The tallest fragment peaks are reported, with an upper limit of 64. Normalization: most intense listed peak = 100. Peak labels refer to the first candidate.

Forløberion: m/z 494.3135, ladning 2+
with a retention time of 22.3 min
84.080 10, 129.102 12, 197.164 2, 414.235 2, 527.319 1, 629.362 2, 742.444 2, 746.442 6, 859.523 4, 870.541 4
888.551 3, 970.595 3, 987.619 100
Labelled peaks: 84.08: Imm-K-NH3; 742.44: b6; 746.44: y6; 859.52: y7; 870.54: b7; 987.62: precursor
Candidates:
1) KLKDKEKV (prob. 85%)
2) KIGEKVSKV (prob. 5%)
Mods: none
Molecular formula: C44H82N12O13
Calculated mass: 986.6124 Da
Order not shown by the fragments: K3-E6

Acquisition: Sample from Homo sapiens. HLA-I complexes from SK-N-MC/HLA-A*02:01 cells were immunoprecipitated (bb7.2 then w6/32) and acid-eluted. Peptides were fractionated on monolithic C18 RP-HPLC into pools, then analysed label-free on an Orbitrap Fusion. Sample details: run type: fraction series; strain: SK-N-MC expressing HLA-A*02:01; material: cells; health: Ewing sarcoma; treatment: untreated; extract: HLA class I peptides (bb7.2 immunoprecipitation); fraction: 10. Measurement was carried out with no protease digestion. Mass spectrometer used: Orbitrap Fusion.